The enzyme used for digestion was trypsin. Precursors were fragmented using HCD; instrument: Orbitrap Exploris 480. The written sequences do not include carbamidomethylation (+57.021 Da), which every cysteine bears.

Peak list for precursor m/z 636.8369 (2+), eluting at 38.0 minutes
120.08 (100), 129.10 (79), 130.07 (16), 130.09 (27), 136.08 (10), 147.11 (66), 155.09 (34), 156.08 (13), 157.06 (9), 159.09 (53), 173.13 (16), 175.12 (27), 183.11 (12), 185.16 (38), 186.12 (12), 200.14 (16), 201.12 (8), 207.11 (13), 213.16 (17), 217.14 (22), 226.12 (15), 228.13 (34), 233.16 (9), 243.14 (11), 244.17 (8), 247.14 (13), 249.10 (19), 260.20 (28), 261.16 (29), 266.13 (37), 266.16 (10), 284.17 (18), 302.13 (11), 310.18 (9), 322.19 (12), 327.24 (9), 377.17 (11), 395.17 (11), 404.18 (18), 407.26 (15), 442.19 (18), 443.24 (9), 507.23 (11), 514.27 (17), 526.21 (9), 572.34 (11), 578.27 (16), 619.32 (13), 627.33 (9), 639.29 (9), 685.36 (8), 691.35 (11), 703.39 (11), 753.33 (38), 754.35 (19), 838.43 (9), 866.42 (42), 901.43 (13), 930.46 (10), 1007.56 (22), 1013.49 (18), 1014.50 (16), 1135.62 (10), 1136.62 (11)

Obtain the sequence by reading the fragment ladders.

The precursor m/z of 636.8369 at charge 2+ translates to a neutral mass of 1271.659 Da.

From the C-terminus, the y series, with water plus one proton (19.018) as its origin:
y1 147.11: +128.09 = K
y2 260.20: +113.09 = L/I
y3 407.26: +147.06 = F
y? 1007.56: +600.30 = a gap that this step does not resolve
y? 1135.62: +128.06 = Q
Step from the last y ion to MH+: 137.05 = H

b ladder, starting at 1.007 for a proton, read from the N-terminus:
b2 266.13: +265.12 = a gap (could be H + Q, in either order)
b3 395.17: +129.04 = E
b4 526.21: +131.04 = M
b5 639.29: +113.08 = L/I
b6 753.33: +114.04 = N
b7 866.42: +113.09 = L/I
b8 1013.49: +147.07 = F
From: last b ion; to: whole peptide (MH+ - H2O); difference: 241.17 = a gap (could be K + L/I, in either order)

The peptide assignment is HQEMLNLFLK, for which the calculated mass is 1271.670 Da. These steps cannot tell L from I.

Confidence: 90%
Assigned peaks: Imm-F = 120.08; y(1)-H2O = 129.10; y(1)-NH3 = 130.09; y(1) = 147.11; b(2)-NH3 = 249.10; y(2) = 260.20; b(2) = 266.13; b(6) 2+ = 377.17; b(3) = 395.17; y(3) = 407.26; b(4) = 526.21; b(5) = 639.29; b(6) = 753.33; a(7) = 838.43; b(7) = 866.42; y(8) = 1007.56; b(8) = 1013.49; y(9) = 1135.62; y(9) isotope = 1136.62